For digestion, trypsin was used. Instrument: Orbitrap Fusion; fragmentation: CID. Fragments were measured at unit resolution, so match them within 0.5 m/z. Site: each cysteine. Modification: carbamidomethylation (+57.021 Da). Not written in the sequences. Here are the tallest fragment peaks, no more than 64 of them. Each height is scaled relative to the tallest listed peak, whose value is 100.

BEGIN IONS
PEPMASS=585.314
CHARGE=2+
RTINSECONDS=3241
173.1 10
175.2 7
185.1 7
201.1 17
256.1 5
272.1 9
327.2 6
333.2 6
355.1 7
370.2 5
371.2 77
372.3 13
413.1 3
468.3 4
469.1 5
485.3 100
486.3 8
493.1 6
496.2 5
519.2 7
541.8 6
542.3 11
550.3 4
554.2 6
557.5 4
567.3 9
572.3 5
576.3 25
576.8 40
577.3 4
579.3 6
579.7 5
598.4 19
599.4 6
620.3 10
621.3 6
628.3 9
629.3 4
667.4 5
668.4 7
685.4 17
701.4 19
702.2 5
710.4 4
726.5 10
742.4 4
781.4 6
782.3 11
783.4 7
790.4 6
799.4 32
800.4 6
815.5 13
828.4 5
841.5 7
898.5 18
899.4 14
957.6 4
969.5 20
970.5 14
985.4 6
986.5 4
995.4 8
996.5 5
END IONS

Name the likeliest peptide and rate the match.
SLAGDQLNPVR (prob. 99%)

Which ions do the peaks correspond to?
175.2 y(1), 371.2 y(3), 485.3 y(4), 598.4 y(5), 726.5 y(6), 841.5 y(7), 898.5 y(8), 969.5 y(9), 201.1 b(2), 272.1 b(3), 572.3 b(6), 685.4 b(7), 799.4 b(8), 468.3 y(4)-NH3, 554.2 b(6)-H2O, 667.4 b(7)-H2O, 668.4 b(7)-NH3, 781.4 b(8)-H2O, 782.3 b(8)-NH3, 173.1 a(2), 576.8 prec-H2O++, 372.3 y(3) isotope, 486.3 y(4) isotope, 599.4 y(5) isotope, 783.4 b(8)-NH3 isotope, 800.4 b(8) isotope, 970.5 y(9) isotope